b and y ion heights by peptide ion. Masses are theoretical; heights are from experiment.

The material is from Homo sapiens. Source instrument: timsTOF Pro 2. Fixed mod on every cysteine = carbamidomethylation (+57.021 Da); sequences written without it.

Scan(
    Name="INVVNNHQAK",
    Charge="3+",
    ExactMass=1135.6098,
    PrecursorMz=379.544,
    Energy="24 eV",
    peaks=[(218.150, 27, "y2"), (346.208, 40, "y3"), (356.180, 84, "y6²⁺"), (405.714, 33, "y7²⁺"), (455.249, 38, "y8²⁺"), (483.267, 58, "y4"), (597.310, 66, "y5"), (654.357, 59, "b6"), (711.353, 100, "y6"), (810.422, 41, "y7"), (919.474, 46, "b8")]
)

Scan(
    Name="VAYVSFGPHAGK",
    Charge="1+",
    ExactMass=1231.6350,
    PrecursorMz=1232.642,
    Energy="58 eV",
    peaks=[(334.176, 10, "b3"), (412.230, 25, "y4"), (433.245, 10, "b4"), (509.283, 58, "y5"), (566.305, 100, "y6"), (667.345, 25, "b6"), (713.373, 79, "y7"), (724.366, 10, "b7"), (800.405, 50, "y8"), (899.473, 50, "y9"), (958.478, 34, "b9"), (1029.515, 83, "b10"), (1062.537, 34, "y10"), (1086.537, 9, "b11")]
)

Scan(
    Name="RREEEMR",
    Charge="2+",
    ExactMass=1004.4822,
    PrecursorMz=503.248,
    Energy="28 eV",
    peaks=[(306.159, 100, "y2"), (313.210, 32, "b2"), (435.202, 28, "y3"), (442.252, 53, "b3"), (571.295, 13, "b4"), (693.287, 72, "y5"), (700.337, 64, "b5"), (831.378, 30, "b6"), (849.388, 37, "y6")]
)

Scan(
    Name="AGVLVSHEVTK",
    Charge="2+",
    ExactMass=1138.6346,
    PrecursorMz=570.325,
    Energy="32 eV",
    peaks=[(228.134, 52, "b3"), (341.218, 48, "b4"), (347.229, 29, "y3"), (440.287, 7, "b5"), (476.271, 35, "y4"), (613.330, 16, "y5"), (664.378, 8, "b7"), (700.362, 100, "y6"), (793.420, 31, "b8"), (799.431, 46, "y7"), (892.489, 19, "b9"), (912.515, 25, "y8")]
)